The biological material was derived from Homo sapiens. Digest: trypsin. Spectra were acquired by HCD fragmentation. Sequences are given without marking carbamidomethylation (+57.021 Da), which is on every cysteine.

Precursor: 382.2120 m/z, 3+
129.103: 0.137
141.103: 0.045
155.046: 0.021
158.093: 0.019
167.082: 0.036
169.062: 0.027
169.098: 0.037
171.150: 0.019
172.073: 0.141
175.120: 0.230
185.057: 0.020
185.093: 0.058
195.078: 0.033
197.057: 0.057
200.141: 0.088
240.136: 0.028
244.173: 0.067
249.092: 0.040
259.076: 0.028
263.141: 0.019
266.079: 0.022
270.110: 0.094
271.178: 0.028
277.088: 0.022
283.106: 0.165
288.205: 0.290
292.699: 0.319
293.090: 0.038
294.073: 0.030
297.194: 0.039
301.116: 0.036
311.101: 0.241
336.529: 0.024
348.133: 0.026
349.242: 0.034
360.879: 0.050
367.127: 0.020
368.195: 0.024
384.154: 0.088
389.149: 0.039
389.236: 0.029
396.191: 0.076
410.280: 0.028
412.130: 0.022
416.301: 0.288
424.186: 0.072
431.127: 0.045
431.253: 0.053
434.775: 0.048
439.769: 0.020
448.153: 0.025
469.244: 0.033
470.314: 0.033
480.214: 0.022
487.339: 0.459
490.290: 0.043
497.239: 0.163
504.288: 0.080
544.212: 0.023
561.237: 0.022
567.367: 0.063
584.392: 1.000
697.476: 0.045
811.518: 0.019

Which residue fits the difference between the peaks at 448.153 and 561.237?
The observed gap, 113.084, agrees with the residue mass of leucine or isoleucine (L/I), 113.084.

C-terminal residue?
Arginine (R).

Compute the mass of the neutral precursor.
Multiplying (m/z − 1.00728) by 3 gives a neutral mass of 1143.614 Da.

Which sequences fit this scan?
* M[+15.9949]EGNLPAKLR, probability 99%

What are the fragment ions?
141.10 internal-PA-CO; 158.09 y1-NH3; 169.10 internal-PA; 172.07 internal-GN; 175.12 y1; 200.14 y3-NH3^2+; 244.17 y4^2+; 249.09 a2; 259.08 b2-H2O; 270.11 b3-CH4SO; 271.18 y2-NH3; 277.09 b2; 283.11 internal-EGN-H2O; 288.21 y2; 292.70 y5^2+; 297.19 internal-PAK; 301.12 internal-EGN; 349.24 y6^2+; 360.88 parent-CH4SO^3+; 384.15 b4-CH4SO; 410.28 internal-LPAK; 416.30 y3; 431.13 b4-NH3; 434.78 y8^2+; 448.15 b4; 470.31 y4-NH3; 487.34 y4; 490.29 y9-H2O^2+; 497.24 b5-CH4SO; 544.21 b5-NH3; 561.24 b5; 567.37 y5-NH3; 584.39 y5; 697.48 y6; 811.52 y7

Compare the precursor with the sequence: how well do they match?
The error is +6.2 ppm, given a calculated m/z of 382.2096.